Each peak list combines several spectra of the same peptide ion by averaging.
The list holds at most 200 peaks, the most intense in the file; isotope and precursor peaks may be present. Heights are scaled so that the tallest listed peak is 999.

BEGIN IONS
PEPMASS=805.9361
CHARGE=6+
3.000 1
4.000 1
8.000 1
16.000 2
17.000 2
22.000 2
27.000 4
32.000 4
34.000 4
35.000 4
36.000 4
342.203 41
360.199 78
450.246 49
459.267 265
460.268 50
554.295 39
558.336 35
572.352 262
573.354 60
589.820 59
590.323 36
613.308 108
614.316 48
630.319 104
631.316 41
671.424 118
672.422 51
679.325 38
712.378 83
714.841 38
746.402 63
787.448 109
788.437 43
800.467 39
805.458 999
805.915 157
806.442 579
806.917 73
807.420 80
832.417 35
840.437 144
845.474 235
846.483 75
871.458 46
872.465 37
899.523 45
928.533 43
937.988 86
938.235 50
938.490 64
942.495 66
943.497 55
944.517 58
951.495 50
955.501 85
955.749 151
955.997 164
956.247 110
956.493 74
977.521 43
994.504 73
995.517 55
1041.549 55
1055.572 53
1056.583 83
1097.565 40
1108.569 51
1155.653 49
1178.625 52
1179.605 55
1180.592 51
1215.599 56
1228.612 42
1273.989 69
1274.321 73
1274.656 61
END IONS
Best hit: HALQYVQPGLALVGDAAHTIHPLAGQGVNLGYRDVDALIDVLVNAR, probability 0.90
PTMs: none; Bond coverage: 12 of 45; Taxon: Escherichia coli; Order taken from the database: H1-Q4, P8-G9, L12-L38, I39-D40, N44-R46
Annotation:
m/z 342.203: int(LID)
m/z 360.199: y3
m/z 450.246: b4
m/z 459.267: y4
m/z 460.268: y4 isotope
m/z 554.295: b10 2+
m/z 572.352: y5
m/z 573.354: y5 isotope
m/z 589.820: b11 2+
m/z 590.323: b11 2+ isotope
m/z 613.308: b5
m/z 614.316: b5 isotope
m/z 671.424: y6
m/z 672.422: y6 isotope
m/z 712.378: b6
m/z 840.437: b7
m/z 899.523: y8
m/z 994.504: b9
m/z 995.517: b9 isotope
m/z 1178.625: b11

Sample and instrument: The sample comes from Escherichia coli. Peptides were fragmented with HCD.